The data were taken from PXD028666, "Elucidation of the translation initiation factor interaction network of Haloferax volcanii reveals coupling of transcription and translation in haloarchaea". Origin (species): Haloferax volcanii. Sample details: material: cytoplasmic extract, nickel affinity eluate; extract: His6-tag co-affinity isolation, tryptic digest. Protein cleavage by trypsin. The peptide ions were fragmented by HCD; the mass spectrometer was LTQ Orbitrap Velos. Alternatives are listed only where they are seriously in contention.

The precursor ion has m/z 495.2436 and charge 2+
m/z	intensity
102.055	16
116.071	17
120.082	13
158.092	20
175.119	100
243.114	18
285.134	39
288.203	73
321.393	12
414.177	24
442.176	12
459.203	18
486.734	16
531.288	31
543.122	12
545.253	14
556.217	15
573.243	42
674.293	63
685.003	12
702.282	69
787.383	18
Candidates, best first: {"SELENELR": "moderate"}
Labelled peaks: 102.055 -> immonium E; 158.092 -> y1-NH3; 175.119 -> y1; 288.203 -> y2; 459.203 -> b4; 486.734 -> precursor-NH3^2+; 531.288 -> y4; 545.253 -> a5; 556.217 -> b5-NH3; 573.243 -> b5; 674.293 -> a6; 702.282 -> b6